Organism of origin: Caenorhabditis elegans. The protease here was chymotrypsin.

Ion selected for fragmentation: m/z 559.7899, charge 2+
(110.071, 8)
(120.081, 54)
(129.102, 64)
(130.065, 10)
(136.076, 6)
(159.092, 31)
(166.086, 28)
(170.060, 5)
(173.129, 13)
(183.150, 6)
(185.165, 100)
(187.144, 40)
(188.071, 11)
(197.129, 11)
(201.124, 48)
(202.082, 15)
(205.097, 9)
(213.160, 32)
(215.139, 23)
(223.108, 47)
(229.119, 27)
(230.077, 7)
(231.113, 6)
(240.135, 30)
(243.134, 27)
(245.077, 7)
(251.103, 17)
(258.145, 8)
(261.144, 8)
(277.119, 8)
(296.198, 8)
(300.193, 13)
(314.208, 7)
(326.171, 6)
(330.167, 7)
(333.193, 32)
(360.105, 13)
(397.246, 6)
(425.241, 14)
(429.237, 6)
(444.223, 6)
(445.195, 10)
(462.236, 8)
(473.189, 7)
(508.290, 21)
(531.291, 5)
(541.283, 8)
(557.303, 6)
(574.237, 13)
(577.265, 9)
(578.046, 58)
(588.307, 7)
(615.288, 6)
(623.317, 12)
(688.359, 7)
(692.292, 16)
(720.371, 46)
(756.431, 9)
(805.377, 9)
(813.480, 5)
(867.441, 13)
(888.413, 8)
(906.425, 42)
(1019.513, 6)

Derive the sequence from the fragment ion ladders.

The precursor m/z of 559.7899 at charge 2+ translates to a neutral mass of 1117.565 Da.

The y series goes from the C-terminus, and its starting value is water plus a proton (19.018):
y1 205.097: +186.079 = W
y2 333.193: +128.096 = K
y3 462.236: +129.043 = E
y4 577.265: +115.029 = D
y5 692.292: +115.027 = D
y6 805.377: +113.085 = L/I
y7 906.425: +101.048 = T
y8 1019.513: +113.088 = L/I
Whole peptide (MH+) minus the last y ion: 99.06 = V

Stepping through the b ions from the N-terminus, beginning from a proton (1.007):
b2 213.160: +212.153 = a gap that fits L/I + V (order open)
b3 314.208: +101.048 = T

Record: peptide VITLDDEKW, matched; mass 1117.566 Da, calculated. Caveat: nothing in these steps tells L from I.

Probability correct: 0.99
Assignments:
205.097: y1
333.193: y2
462.236: y3
577.265: y4
692.292: y5
805.377: y6
906.425: y7
1019.513: y8
213.160: b2
314.208: b3
444.223: y3-18
888.413: y7-18
296.198: b3-18
185.165: a2
330.167: internal TLD
360.105: internal DDE
445.195: internal TLDD
473.189: internal LDDE
159.092: W immonium